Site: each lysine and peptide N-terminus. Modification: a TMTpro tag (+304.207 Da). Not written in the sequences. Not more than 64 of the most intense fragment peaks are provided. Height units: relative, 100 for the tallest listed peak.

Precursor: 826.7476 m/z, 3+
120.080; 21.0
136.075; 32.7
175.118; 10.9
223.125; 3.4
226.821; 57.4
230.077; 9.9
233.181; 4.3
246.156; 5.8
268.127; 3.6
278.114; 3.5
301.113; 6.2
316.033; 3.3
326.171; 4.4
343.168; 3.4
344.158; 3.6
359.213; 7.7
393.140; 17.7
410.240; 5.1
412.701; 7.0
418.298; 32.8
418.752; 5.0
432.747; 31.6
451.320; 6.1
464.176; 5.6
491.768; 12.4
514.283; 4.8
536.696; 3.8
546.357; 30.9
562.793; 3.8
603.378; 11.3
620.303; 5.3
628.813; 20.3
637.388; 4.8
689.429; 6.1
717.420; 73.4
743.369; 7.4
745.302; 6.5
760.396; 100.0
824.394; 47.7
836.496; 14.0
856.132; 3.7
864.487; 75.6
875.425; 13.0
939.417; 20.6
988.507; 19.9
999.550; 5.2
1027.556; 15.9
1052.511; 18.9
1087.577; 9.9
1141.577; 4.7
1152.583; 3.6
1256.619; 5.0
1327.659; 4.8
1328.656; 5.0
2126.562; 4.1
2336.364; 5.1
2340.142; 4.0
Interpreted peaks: 175.118 -> y1, 824.394 -> y6, 412.701 -> y6^2, 939.417 -> y7, 1052.511 -> y8, 418.298 -> b1, 546.357 -> b2, 603.378 -> b3, 717.420 -> b4, 864.487 -> b5, 1027.556 -> b6, 1256.619 -> b8, 1327.659 -> b9, 760.396 -> y6-CH4SO, 875.425 -> y7-CH4SO, 988.507 -> y8-CH4SO, 1087.577 -> y9-CH4SO, 689.429 -> a4, 836.496 -> a5, 999.550 -> a6, 230.077 -> int. ND, 278.114 -> int. YN, 301.113 -> int. NDA, 326.171 -> int. IDP, 393.140 -> int. YND, 464.176 -> int. YNDA, 120.080 -> immonium F, 136.075 -> immonium Y, 1328.656 -> b9+i
Best candidate: LQGNFYNDAVIDPYM(+15.99)LER [0.99]
Elemental formula: C105[13C]7H169N25[15N]2O34S
Precursor mass error: -0.5 ppm
Intensity explained: 73%
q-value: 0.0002

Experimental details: enzyme=trypsin. MS/MS acquired on Orbitrap Fusion Lumos.